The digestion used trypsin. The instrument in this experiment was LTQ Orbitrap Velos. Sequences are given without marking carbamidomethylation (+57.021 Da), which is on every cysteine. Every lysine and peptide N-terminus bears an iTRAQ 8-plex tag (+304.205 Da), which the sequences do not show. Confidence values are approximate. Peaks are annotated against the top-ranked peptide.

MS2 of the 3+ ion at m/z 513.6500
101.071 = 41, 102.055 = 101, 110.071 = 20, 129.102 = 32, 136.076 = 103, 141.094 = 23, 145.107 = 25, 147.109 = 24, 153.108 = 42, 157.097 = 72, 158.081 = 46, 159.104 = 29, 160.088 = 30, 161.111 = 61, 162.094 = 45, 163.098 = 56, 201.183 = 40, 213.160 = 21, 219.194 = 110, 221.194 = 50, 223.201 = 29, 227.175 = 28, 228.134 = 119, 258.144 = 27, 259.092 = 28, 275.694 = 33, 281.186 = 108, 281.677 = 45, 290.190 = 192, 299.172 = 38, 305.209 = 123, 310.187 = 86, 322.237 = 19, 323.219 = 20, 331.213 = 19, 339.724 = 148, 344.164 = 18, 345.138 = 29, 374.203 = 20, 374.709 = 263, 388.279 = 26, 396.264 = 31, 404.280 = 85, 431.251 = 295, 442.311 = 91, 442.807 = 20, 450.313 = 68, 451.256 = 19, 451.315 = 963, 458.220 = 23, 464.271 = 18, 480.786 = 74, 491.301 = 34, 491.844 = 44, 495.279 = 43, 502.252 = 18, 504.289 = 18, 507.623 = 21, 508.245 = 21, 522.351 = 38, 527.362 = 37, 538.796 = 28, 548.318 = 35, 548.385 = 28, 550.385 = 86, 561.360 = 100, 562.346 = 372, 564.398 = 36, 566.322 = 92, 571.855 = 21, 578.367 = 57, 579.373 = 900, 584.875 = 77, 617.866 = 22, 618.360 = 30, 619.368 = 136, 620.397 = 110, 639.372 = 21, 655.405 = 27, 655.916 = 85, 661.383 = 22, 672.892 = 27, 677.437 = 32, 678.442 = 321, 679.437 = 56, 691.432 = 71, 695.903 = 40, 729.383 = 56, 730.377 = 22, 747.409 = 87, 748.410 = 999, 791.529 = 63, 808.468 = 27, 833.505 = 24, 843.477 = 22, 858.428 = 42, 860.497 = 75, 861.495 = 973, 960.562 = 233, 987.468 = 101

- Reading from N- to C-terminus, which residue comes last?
  It is lysine (K).

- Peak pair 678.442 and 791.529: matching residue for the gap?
  Gap: 113.087 | Match: leucine or isoleucine (L/I) | Residue mass: 113.084

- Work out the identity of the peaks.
  immonium Q (101.071); immonium E (102.055); internal LV (213.160); internal VQ (228.134); y2-NH3++ (281.677); y2++ (290.190); whole tag (305.209); y3-NH3++ (331.213); y3++ (339.724); internal SGAE (345.138); y4++ (396.264); b1+ (404.280); y1+ (451.315); y2-H2O+ (561.360); y2-NH3+ (562.346); y2+ (579.373); b4+ (619.368); y3+ (678.442); b5+ (748.410); y4+ (791.529); b6-H2O+ (843.477); b6+ (861.495); b7+ (960.562)

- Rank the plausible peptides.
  {"VSGAELVQK": "near certain"}

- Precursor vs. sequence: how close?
  The m/z should be 513.6502 in theory, so the error is -0.5 ppm.

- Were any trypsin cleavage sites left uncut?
  There are none.

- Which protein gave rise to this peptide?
  AAA+ ATPase domain-containing protein (PTTT1_LOCUS20217, A0A8J9X3G6), residues 181 to 189.

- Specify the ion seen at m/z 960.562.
  It is b7+ at m/z 960.562: the first 7 residues (VSGAELV), charge 1+.